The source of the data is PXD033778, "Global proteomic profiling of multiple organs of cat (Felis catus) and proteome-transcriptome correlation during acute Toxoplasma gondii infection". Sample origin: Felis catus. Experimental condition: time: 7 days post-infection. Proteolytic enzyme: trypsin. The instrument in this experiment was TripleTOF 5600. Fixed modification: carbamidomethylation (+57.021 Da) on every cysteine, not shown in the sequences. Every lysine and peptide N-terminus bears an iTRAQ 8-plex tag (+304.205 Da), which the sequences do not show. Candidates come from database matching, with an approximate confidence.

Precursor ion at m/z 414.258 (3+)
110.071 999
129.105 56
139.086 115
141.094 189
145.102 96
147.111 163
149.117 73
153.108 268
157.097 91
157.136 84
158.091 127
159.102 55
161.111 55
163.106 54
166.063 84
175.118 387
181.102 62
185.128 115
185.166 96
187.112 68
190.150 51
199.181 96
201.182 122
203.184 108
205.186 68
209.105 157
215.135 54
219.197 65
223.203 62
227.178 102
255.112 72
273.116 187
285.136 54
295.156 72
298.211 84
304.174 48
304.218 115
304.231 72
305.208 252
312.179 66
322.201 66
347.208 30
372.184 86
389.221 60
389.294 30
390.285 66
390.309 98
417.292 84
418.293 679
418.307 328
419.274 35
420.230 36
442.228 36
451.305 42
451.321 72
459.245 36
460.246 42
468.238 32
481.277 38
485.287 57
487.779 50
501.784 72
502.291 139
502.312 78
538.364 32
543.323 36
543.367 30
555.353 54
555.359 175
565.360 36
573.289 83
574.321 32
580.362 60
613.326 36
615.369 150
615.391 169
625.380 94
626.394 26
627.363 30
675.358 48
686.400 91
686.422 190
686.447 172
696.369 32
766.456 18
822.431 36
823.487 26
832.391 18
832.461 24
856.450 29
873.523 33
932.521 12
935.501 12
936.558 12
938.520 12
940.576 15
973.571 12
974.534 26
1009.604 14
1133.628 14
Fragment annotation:
ion	m/z
y1	175.118
y3	389.221
y4	502.291
y5	615.391
y6	686.422
y7	823.487
b1	418.293
b2	555.353
b3	626.394
y1-NH3	158.091
y2-NH3	273.116
y3-NH3	372.184
a1	390.309
int. ALL	298.211
immonium H	110.071
Peptide call: IHALLVDR
Estimated confidence: 99%
Matched intensity: 36%
Bonds covered: 6 of 7
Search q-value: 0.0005
Source protein: Dynamin-type G domain-containing protein (SRL, A0ABI7WE53)
Location: 699-706
Taxon: Felis catus
Neutral mass: 1239.752 Da
Order not fixed by the main ion series: V6-D7